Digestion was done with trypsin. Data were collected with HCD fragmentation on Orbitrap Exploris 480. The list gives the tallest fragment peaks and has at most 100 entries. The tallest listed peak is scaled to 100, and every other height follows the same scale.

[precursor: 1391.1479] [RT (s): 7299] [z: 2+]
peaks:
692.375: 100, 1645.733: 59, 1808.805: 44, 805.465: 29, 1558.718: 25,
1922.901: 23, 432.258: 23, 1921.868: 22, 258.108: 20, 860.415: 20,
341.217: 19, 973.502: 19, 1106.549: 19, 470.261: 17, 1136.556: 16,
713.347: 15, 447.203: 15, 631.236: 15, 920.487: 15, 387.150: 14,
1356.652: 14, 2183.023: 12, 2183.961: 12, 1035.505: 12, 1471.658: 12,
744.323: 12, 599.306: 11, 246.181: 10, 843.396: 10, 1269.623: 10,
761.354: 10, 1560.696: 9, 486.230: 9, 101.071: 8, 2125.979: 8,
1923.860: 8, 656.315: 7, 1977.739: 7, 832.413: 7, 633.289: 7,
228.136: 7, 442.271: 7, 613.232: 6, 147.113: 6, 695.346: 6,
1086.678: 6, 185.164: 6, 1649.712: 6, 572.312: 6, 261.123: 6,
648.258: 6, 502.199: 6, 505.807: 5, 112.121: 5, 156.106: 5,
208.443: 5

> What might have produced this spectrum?
LVQEEGGFLYSSDSYADDLPYWVK (very high)

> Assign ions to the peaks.
  147.113 y(1)
  246.181 y(2)
  432.258 y(3)
  692.375 y(5)
  805.465 y(6)
  920.487 y(7)
  1035.505 y(8)
  1106.549 y(9)
  1269.623 y(10)
  1356.652 y(11)
  1471.658 y(12)
  1558.718 y(13)
  1645.733 y(14)
  1808.805 y(15)
  1921.868 y(16)
  2125.979 y(18)
  2183.023 y(19)
  341.217 b(3)
  470.261 b(4)
  599.306 b(5)
  656.315 b(6)
  713.347 b(7)
  860.415 b(8)
  973.502 b(9)
  1136.556 b(10)
  695.346 b(7)-H2O
  843.396 b(8)-NH3
  185.164 a(2)
  228.136 int(VQ)
  258.108 int(QE)
  261.123 int(PY)
  387.150 int(QEE)
  447.203 int(PYW)
  101.071 immonium Q

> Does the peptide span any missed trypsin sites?
Missed cleavages: none.